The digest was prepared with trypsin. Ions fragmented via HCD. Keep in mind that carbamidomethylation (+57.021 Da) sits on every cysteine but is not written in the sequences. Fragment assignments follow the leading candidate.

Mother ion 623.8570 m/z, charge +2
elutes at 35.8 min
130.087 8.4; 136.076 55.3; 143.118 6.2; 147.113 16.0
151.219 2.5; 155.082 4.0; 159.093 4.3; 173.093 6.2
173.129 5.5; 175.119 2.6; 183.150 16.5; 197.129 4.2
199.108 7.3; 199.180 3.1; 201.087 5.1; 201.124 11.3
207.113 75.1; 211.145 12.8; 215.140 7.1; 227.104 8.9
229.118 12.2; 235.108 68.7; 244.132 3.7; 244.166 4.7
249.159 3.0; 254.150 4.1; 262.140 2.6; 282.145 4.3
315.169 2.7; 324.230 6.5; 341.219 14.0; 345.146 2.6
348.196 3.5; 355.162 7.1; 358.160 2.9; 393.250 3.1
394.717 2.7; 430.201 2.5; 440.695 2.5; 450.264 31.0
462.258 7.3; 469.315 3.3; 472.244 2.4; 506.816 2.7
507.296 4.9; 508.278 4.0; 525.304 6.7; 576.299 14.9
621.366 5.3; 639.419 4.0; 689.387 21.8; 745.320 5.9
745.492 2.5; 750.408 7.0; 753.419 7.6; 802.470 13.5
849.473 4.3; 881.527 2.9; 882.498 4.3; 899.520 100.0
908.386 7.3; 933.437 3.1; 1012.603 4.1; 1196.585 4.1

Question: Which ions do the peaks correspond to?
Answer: 147.11 y1 +K | 262.14 y2 +D | 462.26 y4 +SL | 576.30 y5 +N | 689.39 y6 +I | 802.47 y7 +L | 899.52 y8 +P | 450.26 y8(2+) | 1012.60 y9 +I | 235.11 b2 +AY | 348.20 b3 +I | 130.09 y1-NH3 | 244.13 y2-H2O | 882.50 y8-NH3 | 207.11 a2 | 173.13 int(SL-CO) | 183.15 int(IP-CO) | 201.12 int(SL) | 211.15 int(IP) | 229.12 int(LD) | 315.17 int(INS) | 324.23 int(IPL) | 341.22 int(LIN) | 525.30 int(PLINS) | 136.08 imm(Y)

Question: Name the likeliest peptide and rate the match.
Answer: AYIPLINSLDK
Estimated probability: 99%
Another precursor seems to contribute: YLHSDEYLVEIDFVK [z=3] - 393.25 y3 | 508.28 y4 | 745.32 b6 | 750.41 y6 | 849.47 y7